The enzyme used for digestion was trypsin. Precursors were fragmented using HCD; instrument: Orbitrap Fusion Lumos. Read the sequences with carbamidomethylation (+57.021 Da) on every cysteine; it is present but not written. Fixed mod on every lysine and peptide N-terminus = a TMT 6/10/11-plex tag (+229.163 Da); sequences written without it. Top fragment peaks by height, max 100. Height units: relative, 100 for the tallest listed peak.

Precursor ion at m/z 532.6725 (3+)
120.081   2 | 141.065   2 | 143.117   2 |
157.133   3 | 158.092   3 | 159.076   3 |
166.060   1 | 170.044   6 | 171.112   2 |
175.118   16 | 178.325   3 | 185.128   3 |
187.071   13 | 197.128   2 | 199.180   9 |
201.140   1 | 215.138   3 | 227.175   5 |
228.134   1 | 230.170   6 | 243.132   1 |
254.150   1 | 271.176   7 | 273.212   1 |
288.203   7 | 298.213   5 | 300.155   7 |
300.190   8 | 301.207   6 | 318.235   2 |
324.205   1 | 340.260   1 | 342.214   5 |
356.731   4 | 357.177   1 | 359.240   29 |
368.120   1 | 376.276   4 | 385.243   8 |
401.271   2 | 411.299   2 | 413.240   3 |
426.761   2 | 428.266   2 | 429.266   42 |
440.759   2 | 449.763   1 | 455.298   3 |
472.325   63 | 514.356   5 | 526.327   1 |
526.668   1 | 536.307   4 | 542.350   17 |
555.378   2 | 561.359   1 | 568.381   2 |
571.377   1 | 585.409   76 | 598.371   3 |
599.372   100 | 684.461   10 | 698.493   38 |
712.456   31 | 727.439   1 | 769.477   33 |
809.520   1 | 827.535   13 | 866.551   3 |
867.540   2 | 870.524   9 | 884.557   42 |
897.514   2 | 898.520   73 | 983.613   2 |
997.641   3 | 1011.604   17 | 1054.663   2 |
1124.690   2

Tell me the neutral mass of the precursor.
Take the m/z, subtract 1.00728, multiply what remains by 3, and you get 1594.996 Da.

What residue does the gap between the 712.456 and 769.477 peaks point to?
Measured gap 57.021 versus residue mass 57.021: a match to glycine (G).

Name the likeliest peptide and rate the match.
AQLGLGEIILAIR - 99%

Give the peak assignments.
599.372 is b4 | 585.409 is y5 | 898.520 is b7 | 472.325 is y4 | 884.557 is y8 | 429.266 is b2 | 698.493 is y6 | 769.477 is b6 | 712.456 is b5 | 359.240 is y3 | 1011.604 is b8 | 542.350 is b3 | 175.118 is y1 | 187.071 is internal GE | 827.535 is y7 | 684.461 is a5 | 870.524 is a7 | 199.180 is internal II-CO | 288.203 is y2 | 300.155 is internal LGE | 271.176 is y2-NH3 | 230.170 is intact tag | 301.207 is b1 | 298.213 is internal ILA | 342.214 is y3-NH3 | 227.175 is internal II | 514.356 is a3 | 997.641 is y9 | 455.298 is y4-NH3 | 215.138 is internal EI-CO | 866.551 is y8-H2O | 157.133 is internal LA-CO | 413.240 is internal LGEI | 185.128 is internal LA | 159.076 is internal GE-CO | 158.092 is y1-NH3 | 143.117 is internal LG-CO | 401.271 is a2 | 1054.663 is y10 | 171.112 is internal LG | 411.299 is internal IILA | 1124.690 is b9 | 568.381 is y5-NH3 | 983.613 is a8 | 273.212 is a1 | 340.260 is internal IIL | 526.668 is parent-H2O 3+ | 571.377 is a4 | 243.132 is internal EI | 228.134 is internal GLG | 809.520 is y7-H2O | 357.177 is internal GLGE